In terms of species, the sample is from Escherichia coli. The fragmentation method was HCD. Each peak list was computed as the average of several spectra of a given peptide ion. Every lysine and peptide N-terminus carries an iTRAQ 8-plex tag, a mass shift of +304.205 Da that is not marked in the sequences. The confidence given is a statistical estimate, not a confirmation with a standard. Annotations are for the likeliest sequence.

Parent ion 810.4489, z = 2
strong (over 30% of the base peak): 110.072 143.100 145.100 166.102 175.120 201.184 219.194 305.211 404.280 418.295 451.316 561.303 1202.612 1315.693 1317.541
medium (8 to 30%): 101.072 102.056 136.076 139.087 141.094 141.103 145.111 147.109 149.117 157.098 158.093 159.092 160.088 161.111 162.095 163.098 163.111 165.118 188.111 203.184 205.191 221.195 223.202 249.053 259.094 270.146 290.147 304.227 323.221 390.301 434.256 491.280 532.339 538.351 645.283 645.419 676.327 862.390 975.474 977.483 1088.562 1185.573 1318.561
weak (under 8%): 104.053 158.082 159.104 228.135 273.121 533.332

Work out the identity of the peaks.
y1 = 175.12, y2 = 290.15, y5 = 561.30, y6 = 676.33, y8 = 862.39, y9 = 975.47, y10 = 1088.56, y11 = 1202.61, b1 = 418.30, b2 = 532.34, b3 = 645.42, y1-NH3 = 158.09, y2-NH3 = 273.12, y11-NH3 = 1185.57, a1 = 390.30, tag ion = 305.21

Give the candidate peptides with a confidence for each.
1) LNLLADDSLADR (near certain, 99%)

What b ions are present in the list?
b1, b2 and b3.

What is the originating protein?
Chromosome partition protein MukB (mukB, P22523), residues 883 to 894.

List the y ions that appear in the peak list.
y1, y2, y5, y6, y8, y9, y10 and y11.

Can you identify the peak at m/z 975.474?
Ion y9 is the peak at m/z 975.474: the last 9 residues (LADDSLADR), charge 1+.